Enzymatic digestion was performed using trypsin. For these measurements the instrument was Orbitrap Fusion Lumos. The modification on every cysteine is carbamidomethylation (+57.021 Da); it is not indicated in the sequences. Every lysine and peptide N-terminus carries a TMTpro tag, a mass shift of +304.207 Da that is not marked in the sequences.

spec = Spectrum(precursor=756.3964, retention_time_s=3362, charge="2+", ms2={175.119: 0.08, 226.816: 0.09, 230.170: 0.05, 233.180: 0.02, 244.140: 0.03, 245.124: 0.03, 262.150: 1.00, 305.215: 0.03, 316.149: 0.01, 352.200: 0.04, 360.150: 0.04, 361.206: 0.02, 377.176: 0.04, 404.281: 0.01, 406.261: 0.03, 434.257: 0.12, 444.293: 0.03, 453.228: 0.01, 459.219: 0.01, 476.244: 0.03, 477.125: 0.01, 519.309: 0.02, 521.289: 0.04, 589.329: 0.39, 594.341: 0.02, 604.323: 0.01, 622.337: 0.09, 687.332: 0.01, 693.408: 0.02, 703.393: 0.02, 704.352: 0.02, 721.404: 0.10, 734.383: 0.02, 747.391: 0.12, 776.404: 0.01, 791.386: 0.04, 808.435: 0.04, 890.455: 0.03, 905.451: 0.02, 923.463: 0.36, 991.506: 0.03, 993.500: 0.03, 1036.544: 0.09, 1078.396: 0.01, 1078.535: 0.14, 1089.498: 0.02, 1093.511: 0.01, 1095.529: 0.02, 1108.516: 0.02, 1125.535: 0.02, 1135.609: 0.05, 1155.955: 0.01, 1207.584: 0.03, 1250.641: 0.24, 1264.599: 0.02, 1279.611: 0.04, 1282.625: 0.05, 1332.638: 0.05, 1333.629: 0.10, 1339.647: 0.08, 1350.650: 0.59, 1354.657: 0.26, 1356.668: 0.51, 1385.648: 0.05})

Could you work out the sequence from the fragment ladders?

The precursor ion at m/z 756.3964 carries charge 2+, so its neutral mass is 1510.778 Da.

y series, reading in from the C-terminus, initial value water plus a proton (19.018):
y1 175.119: +156.101 = R
y2 262.150: +87.031 = S
y3 377.176: +115.026 = D
y4 476.244: +99.068 = V
y5 589.329: +113.085 = L/I
y6 704.352: +115.023 = D
y7 791.386: +87.034 = S
y8 890.455: +99.069 = V
y9 991.506: +101.051 = T
y10 1078.535: +87.029 = S
How far from the last y ion to MH+? 433.25 = E with the terminal +304.21

b ions: N-terminus first, starting mass one proton (1.007):
b1 434.257: +433.250 = E with the terminal +304.21
b2 521.289: +87.032 = S
b3 622.337: +101.048 = T
b4 721.404: +99.067 = V
b5 808.435: +87.031 = S
b6 923.463: +115.028 = D
b7 1036.544: +113.081 = L/I
b8 1135.609: +99.065 = V
b9 1250.641: +115.032 = D
From the final b ion to the full peptide (MH+, water subtracted): 243.13 = tentatively R + S, order unknown

We match the spectrum to ESTVSDIVDSR, calculated mass 1510.780 Da. Note that the steps do not separate L from I.

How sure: 0.99
Identified fragments:
262.150 y2
589.329 y5
923.463 b6
1250.641 b9
1078.535 y10
434.257 b1
747.391 parent-H2O^2
721.404 b4
622.337 b3
1036.544 b7
175.119 y1
1135.609 b8
808.435 b5
377.176 y3
791.386 y7
360.150 y3-NH3
521.289 b2
991.506 y9
406.261 a1
245.124 y2-NH3
244.140 y2-H2O
305.215 intact tag
476.244 y4
890.455 y8
693.408 a4
704.352 y6
905.451 b6-H2O
703.393 b4-H2O
594.341 a3
687.332 y6-NH3
604.323 b3-H2O
316.149 internal SDI
459.219 y4-NH3